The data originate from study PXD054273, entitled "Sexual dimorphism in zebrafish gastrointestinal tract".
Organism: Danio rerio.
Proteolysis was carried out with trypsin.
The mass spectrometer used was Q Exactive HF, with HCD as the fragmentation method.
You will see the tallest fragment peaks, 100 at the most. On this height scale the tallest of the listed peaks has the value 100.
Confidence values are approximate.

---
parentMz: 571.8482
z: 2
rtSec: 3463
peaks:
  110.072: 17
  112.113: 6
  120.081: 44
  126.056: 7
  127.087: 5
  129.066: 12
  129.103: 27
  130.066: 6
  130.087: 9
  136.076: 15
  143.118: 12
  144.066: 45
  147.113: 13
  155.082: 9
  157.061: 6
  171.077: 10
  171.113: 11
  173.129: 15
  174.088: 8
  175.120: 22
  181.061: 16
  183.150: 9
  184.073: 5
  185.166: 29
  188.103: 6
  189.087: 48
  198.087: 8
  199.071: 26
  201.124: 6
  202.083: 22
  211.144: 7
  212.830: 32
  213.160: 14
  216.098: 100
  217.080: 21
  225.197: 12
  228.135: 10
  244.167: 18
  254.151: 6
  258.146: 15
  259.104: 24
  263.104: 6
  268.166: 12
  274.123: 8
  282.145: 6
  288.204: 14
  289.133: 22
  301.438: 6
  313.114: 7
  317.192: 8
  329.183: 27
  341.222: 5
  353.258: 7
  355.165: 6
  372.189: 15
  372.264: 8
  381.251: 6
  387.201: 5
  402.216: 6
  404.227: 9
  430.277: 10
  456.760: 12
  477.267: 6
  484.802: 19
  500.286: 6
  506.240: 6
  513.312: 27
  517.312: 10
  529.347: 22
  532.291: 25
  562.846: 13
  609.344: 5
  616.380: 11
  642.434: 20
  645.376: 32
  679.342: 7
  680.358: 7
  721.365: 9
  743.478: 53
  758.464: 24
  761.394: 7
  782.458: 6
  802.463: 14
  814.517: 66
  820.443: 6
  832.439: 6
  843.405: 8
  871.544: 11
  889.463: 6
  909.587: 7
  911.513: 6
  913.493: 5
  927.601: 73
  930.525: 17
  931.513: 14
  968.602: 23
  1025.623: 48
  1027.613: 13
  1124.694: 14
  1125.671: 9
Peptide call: SQLATIVLAAR (99%)
Calculated monoisotopic mass: 1141.6819 Da; Bonds covered: 8 of 10; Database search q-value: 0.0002; Protein: GDT1 family protein (tmem165, Q8JJ62); Protein's organism: Danio rerio; Stretches of unproven order: S1-Q2
Labelled peaks: 175.120 (y1) | 188.103 (a2) | 198.087 (b2-18) | 199.071 (b2-17) | 216.098 (b2) | 317.192 (y3) | 329.183 (b3) | 430.277 (y4) | 529.347 (y5) | 562.846 (precursor-18^2) | 642.434 (y6) | 743.478 (y7) | 814.517 (y8) | 909.587 (y9-18) | 927.601 (y9)
Another precursor seems to contribute: DTNSGLVGPLLIC(+57.02)KPK/3 at m/z 571.32, with 147.113 (y1) | 217.080 (b2) | 244.167 (y2) | 372.264 (y3) | 532.291 (y4) | 645.376 (y5) | 758.464 (y6) | 871.544 (y7) | 968.602 (y8) | 1025.623 (y9) | 1124.694 (y10)